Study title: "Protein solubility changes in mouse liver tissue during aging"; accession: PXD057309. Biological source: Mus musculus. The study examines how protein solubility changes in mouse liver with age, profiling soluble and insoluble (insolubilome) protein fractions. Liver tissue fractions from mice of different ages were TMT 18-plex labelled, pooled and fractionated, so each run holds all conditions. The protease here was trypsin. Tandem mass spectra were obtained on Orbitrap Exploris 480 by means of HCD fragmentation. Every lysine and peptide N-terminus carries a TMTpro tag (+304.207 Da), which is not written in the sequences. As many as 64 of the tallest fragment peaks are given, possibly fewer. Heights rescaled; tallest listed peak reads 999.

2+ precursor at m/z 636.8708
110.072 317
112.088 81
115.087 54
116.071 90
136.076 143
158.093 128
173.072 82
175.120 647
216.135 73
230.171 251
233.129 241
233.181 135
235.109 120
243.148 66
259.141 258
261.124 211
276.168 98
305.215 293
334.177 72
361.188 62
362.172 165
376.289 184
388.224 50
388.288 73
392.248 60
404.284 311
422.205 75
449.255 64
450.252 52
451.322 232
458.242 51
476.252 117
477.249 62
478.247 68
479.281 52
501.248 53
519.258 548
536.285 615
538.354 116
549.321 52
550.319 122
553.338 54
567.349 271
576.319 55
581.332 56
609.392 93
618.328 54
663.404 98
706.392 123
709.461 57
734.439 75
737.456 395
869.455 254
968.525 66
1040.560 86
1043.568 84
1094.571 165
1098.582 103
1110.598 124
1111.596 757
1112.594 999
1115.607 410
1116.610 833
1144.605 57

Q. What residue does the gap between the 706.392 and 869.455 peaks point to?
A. The interval measures 163.063 and matches tyrosine (Y), residue mass 163.063.

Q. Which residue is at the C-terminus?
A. Arginine, R.

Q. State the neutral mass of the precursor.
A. 1271.727 Da; that is (m/z − 1.00728) times 2.

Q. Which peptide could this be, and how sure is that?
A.
1. VYAVPYTR (high, 95%)

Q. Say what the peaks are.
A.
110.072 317 unknown
112.088 81 R-NH3 immonium
115.087 54 unknown
116.071 90 unknown
136.076 143 Y immonium
158.093 128 y1-NH3
173.072 82 unknown
175.120 647 y1
216.135 73 unknown
230.171 251 unknown
233.129 241 unknown
233.181 135 unknown
235.109 120 unknown
243.148 66 unknown
259.141 258 y2-NH3
261.124 211 unknown
276.168 98 y2
305.215 293 whole tag
334.177 72 int(YAV)
361.188 62 unknown
362.172 165 int(PYT)
376.289 184 a1
388.224 50 unknown
388.288 73 unknown
392.248 60 unknown
404.284 311 b1
422.205 75 y3-NH3
449.255 64 unknown
450.252 52 unknown
451.322 232 unknown
458.242 51 unknown
476.252 117 unknown
477.249 62 unknown
478.247 68 unknown
479.281 52 unknown
501.248 53 unknown
519.258 548 y4-NH3
536.285 615 y4
538.354 116 unknown
549.321 52 unknown
550.319 122 unknown
553.338 54 unknown
567.349 271 b2
576.319 55 unknown
581.332 56 unknown
609.392 93 unknown
618.328 54 y5-NH3
663.404 98 unknown
706.392 123 y6
709.461 57 a4
734.439 75 unknown
737.456 395 b4
869.455 254 y7
968.525 66 unknown
1040.560 86 unknown
1043.568 84 unknown
1094.571 165 unknown
1098.582 103 unknown
1110.598 124 unknown
1111.596 757 unknown
1112.594 999 unknown
1115.607 410 unknown
1116.610 833 unknown
1144.605 57 unknown
Looks chimeric with: SSALASK [z=2] - 451.322 y1, 479.281 b2, 538.354 y2, 550.319 b3, 609.392 y3, 663.404 b4, 734.439 b5